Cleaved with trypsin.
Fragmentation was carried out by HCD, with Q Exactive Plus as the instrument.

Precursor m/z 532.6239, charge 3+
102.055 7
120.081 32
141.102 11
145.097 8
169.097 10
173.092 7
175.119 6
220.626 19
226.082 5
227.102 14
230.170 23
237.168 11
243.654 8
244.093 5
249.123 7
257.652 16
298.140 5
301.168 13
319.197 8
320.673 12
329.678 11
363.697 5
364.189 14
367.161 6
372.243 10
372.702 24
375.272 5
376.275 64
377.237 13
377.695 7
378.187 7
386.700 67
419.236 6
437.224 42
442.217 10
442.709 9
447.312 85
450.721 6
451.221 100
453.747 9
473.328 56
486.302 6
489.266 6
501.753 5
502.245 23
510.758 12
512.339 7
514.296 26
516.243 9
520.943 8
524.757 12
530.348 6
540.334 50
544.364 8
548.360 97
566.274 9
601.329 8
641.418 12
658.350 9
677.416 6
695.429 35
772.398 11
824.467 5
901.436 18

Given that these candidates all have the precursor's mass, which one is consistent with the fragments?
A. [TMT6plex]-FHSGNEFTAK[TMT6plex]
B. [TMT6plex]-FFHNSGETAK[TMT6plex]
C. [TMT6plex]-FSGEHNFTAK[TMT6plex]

(A)
The b and y ions that match come to 17 for A, 6 for B and 8 for C.

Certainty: confident
Identified fragments: 102.06 immonium E; 120.08 immonium F; 145.10 TA-CO internal; 173.09 TA internal; 226.08 NE-H2O internal; 230.17 tag ion; 244.09 NE internal; 249.12 FT internal; 257.65 b2++; 301.17 b3++; 320.67 b4-H2O++; 329.68 b4++; 376.28 y1; 377.24 b1; 377.70 b5-H2O++; 378.19 b5-NH3++; 386.70 b5++; 442.22 b6-H2O++; 442.71 b6-NH3++; 447.31 y2; 451.22 b6++; 486.30 a2; 489.27 y7-H2O++; 514.30 b2; 516.24 b7-NH3++; 524.76 b7++; 530.35 y3-H2O; 548.36 y3; 566.27 b8-H2O++; 601.33 b3; 658.35 b4; 677.42 y4-H2O; 695.43 y4; 772.40 b5; 824.47 y5; 901.44 b6